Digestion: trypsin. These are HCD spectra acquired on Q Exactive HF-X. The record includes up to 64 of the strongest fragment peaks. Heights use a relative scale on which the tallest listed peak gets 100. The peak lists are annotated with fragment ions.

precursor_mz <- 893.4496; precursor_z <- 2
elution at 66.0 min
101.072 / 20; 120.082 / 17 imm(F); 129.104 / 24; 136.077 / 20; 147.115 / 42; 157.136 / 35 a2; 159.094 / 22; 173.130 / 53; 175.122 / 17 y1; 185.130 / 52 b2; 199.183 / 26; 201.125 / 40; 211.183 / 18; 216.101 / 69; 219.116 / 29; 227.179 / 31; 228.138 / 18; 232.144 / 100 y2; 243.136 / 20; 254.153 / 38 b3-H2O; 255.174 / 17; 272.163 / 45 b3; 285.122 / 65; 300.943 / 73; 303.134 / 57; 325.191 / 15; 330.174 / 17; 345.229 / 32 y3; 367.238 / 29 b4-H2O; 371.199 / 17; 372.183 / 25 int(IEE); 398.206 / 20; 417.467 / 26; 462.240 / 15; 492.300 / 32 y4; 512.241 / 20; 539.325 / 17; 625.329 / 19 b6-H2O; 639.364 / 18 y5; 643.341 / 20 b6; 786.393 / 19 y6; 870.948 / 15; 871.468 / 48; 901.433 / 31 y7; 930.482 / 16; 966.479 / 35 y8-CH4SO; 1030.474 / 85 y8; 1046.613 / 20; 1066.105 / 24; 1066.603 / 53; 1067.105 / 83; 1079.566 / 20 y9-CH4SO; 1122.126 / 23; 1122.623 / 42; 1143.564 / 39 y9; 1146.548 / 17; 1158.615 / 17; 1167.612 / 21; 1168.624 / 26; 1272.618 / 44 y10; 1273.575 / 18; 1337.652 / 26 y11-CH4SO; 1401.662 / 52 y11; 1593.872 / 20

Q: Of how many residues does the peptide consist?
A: Length: 15 residues.

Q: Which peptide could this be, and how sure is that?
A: ALSIEEIEDM[Oxidation]FFIGR
Reliability: 99%
Also possible: -